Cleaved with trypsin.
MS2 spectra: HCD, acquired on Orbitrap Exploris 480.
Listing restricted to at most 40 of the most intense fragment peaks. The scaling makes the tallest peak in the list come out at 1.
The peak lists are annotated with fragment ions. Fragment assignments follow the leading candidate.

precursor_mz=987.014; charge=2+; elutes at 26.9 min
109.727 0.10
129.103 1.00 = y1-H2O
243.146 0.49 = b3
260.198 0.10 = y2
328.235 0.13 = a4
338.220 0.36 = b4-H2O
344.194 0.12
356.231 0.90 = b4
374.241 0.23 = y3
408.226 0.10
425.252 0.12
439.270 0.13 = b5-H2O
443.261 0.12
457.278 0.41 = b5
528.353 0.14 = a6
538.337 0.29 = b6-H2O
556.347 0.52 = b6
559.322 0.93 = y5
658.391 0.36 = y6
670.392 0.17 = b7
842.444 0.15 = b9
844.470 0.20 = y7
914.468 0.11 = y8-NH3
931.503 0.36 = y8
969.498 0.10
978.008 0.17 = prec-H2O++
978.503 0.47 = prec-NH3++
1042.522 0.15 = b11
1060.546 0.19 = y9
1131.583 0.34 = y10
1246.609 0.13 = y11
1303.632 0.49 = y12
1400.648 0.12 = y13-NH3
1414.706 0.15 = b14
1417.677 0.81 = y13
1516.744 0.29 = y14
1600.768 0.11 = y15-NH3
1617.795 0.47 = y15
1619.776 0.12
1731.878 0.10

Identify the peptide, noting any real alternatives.
GGKITVNGDAESWVGQNLK [confident, 99%]

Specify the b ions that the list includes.
b3, b4, b5, b6, b7, b9, b11 and b14.

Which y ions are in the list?
y2, y3, y5, y6, y7, y8, y9, y10, y11, y12, y13, y14 and y15.